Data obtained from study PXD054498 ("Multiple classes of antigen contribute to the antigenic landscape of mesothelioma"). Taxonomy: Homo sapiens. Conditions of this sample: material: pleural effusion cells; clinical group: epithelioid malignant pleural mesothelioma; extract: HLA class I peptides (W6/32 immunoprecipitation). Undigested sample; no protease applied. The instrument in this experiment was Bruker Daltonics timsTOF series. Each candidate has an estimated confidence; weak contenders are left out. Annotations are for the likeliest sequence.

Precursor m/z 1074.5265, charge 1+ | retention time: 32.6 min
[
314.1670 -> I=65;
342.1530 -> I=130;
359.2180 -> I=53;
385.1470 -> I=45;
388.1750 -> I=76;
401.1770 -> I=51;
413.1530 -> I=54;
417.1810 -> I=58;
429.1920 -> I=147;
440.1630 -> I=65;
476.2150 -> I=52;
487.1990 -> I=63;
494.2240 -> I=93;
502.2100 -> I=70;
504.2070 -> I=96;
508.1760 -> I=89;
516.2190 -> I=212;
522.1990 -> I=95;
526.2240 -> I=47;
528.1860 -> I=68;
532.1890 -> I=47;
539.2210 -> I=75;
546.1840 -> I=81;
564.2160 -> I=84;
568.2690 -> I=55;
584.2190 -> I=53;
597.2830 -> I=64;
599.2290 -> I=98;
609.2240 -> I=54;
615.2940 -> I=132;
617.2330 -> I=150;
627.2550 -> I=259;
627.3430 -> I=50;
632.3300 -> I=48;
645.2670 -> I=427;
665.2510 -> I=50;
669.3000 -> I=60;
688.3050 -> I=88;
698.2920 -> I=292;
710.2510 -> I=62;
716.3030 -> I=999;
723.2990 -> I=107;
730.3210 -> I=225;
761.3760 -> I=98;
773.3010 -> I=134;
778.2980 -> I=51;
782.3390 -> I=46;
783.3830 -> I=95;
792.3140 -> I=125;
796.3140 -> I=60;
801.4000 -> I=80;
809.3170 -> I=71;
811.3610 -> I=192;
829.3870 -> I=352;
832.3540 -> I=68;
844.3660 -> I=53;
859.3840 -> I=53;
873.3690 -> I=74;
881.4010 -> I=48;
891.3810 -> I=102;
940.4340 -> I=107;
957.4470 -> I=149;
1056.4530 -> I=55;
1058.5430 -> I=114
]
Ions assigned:
359.2180	y3
761.3760	y7
314.1670	b3
429.1920	b4
516.2190	b5
645.2670	b6
716.3030	b7
829.3870	b8
957.4470	b9
627.2550	b6-H2O
698.2920	b7-H2O
811.3610	b8-H2O
940.4340	b9-NH3
688.3050	a7
801.4000	a8
Candidate sequences:
1. DVVDSEALQV, near certain, 99%
Formula: C45H75N11O19
Monoisotopic mass: 1073.5241 Da
Mass error: -4.5 ppm
Intensity explained: 48%
Measured neutral mass: 1073.519 Da